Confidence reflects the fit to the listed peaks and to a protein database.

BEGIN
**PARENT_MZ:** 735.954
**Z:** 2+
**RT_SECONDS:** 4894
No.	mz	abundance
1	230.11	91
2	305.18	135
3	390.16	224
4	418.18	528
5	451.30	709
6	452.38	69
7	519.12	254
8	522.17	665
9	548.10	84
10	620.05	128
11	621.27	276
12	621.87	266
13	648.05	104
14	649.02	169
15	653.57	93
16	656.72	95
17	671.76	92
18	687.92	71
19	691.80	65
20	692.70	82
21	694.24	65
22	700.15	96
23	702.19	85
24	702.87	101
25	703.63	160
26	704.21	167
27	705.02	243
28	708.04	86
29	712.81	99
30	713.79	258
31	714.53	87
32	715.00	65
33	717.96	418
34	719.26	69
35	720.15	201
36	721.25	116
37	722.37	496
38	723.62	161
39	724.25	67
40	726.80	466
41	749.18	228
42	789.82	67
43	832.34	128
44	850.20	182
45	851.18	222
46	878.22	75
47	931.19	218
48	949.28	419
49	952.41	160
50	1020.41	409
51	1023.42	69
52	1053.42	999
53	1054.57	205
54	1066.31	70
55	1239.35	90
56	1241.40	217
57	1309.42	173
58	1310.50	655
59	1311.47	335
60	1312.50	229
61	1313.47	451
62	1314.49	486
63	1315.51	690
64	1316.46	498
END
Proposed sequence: [+304.2071]-ITTETVAK[+304.2071], confident, 99%
Modifications: a TMTpro tag on the N-terminus and a TMTpro tag on K8; Calculated monoisotopic mass: 1469.8950 Da; Explained intensity: 46%; Backbone bonds with an ion: 7 of 7; Protein's organism: Bacillus phage; Observed mass: 1469.893 Da; Order not shown by the fragments: none
Ion assignments:
a1+ 390.16
b1+ 418.18
y1+ 451.30
y1+ isotope 452.38
b2+ 519.12
y2+ 522.17
b3+ 620.05
y3+ 621.27
y4-H2O+ 704.21
y4+ 722.37
precursor-H2O++ 726.80
b4+ 749.18
b5-H2O+ 832.34
b5+ 850.20
y5+ 851.18
b6+ 949.28
y6+ 952.41
b7+ 1020.41
y7+ 1053.42
y7+ isotope 1054.57

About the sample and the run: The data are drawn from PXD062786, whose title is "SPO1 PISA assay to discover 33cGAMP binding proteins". Derived from Bacillus phage SPO1. Conditions of this sample: material: phage-infected cell lysate; extract: soluble protein after heat treatment (PISA); multiplexed conditions: buffer control, 3′3′-cGAMP 200 µM, 3′3′-cGG 200 µM; heat gradient 48–58 °C. Proteolysis: trypsin. Tandem mass spectra were obtained on Orbitrap Eclipse by means of CID fragmentation. Fragment tolerance: 0.5 m/z.